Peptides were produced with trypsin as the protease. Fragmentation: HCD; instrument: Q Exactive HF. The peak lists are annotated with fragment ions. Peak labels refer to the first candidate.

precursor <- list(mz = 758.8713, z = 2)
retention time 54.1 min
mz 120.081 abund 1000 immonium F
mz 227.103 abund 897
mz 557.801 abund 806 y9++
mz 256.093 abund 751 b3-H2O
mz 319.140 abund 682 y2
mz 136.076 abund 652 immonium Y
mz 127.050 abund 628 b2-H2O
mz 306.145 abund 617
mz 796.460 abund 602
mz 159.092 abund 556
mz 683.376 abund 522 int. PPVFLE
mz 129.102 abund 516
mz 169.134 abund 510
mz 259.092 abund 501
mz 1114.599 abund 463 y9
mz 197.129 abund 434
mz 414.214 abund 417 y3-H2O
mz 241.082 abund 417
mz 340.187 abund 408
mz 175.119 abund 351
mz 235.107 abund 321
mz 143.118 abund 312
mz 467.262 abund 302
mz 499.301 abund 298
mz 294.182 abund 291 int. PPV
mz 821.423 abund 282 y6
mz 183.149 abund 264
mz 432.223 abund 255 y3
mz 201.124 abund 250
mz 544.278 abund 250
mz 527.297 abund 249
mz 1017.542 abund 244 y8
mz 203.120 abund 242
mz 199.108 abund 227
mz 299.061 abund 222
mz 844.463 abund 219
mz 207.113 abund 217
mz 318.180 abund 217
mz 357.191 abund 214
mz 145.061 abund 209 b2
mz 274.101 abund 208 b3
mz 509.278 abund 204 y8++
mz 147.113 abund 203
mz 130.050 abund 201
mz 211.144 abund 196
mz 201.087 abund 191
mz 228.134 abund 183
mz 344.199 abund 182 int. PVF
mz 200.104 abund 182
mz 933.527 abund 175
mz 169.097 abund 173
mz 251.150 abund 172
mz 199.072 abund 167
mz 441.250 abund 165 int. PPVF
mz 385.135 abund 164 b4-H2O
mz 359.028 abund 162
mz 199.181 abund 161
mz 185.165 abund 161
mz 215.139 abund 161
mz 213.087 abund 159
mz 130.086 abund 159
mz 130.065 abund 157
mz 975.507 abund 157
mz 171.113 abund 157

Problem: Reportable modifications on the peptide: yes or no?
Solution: No.

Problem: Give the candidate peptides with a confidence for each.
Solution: GSEEPPVFLEIHY
Reliability: 99%

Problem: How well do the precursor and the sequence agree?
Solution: That is an error of +2.3 ppm, since the calculated m/z is 758.8696.

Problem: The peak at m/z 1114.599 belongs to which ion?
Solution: The peak at m/z 1114.599 comes from y9, that is, the last 9 residues (PPVFLEIHY), charge 1+.

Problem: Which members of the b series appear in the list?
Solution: b2 and b3.

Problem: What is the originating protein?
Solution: Cytosol aminopeptidase (Lap3, Q9CPY7), residues 254 to 266.